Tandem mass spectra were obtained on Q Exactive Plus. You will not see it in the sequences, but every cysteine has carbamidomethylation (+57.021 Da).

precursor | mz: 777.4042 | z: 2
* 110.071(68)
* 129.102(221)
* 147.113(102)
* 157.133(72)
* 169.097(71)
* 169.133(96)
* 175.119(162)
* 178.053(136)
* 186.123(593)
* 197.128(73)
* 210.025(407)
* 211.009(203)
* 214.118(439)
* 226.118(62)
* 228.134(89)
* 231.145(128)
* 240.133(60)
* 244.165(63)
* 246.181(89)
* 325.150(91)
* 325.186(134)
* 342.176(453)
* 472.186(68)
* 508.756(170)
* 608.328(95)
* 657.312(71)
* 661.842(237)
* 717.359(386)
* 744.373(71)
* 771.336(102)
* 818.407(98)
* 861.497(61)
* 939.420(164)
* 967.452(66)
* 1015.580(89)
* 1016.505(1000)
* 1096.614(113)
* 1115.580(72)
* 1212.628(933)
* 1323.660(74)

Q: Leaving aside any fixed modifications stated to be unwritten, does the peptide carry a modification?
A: No reportable modification.

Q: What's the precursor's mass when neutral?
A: With 1.00728 as the proton mass, (m/z − 1.00728) × 2 = 1552.794 Da.

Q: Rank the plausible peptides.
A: NVQPVPTTPCVDVK
Confidence: confident, 99%

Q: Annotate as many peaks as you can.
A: y1-H2O 129.102, y1 147.113, int(PV-CO) 169.133, a2 186.123, int(PV) 197.128, b2 214.118, int(QP) 226.118, int(VQ) 228.134, y2 246.181, b3-NH3 325.150, int(VQP) 325.186, b3 342.176, int(PCVD) 472.186, y9++ 508.756, y12-H2O++ 661.842, y6 717.359, y7 818.407, y9 1016.505, y10 1115.580, y11 1212.628, y12-NH3 1323.660